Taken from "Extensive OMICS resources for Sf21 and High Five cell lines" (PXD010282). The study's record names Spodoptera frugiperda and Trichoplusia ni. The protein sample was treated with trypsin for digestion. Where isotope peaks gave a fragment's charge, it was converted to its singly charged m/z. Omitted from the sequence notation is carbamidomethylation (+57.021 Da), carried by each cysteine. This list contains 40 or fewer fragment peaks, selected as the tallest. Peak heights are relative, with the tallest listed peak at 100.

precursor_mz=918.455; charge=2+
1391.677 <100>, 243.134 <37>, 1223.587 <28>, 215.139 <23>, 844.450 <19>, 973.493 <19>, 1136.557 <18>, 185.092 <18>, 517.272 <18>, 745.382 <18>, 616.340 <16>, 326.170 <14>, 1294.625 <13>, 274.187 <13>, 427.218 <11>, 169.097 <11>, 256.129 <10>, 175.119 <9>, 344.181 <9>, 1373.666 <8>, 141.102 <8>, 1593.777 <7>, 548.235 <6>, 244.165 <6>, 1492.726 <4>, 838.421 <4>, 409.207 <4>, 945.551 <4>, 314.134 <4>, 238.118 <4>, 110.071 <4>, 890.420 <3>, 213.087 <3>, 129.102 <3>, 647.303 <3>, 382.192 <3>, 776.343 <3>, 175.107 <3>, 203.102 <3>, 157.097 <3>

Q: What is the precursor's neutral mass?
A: Take the m/z, subtract 1.00728, multiply what remains by 2, and you get 1834.895 Da.

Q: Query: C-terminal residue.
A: R, that is, arginine.

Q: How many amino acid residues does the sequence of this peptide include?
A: Residue count: 17.

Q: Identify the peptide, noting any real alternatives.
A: IETTPASYEVEVGGEVR, near certain, 99%

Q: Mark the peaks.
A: 129.102 (internal-VG-28), 141.102 (internal-PA-28), 157.097 (internal-VG), 169.097 (internal-PA), 175.107 (internal-TT-28), 175.119 (y1), 185.092 (internal-TT-18), 203.102 (internal-TT), 215.139 (a2), 238.118 (internal-PAS-18), 243.134 (b2), 256.129 (internal-PAS), 274.187 (y2), 326.170 (b3-18), 344.181 (b3), 427.218 (b4-18), 517.272 (y5), 548.235 (internal-PASYE), 616.340 (y6), 647.303 (internal-PASYEV), 745.382 (y7), 844.450 (y8), 973.493 (y9), 1136.557 (y10), 1223.587 (y11), 1294.625 (y12), 1373.666 (y13-18), 1391.677 (y13), 1492.726 (y14), 1593.777 (y15)

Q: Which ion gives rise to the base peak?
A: The ion at m/z 1391.677 is y13, corresponding to the last 13 residues (PASYEVEVGGEVR), charge 1+.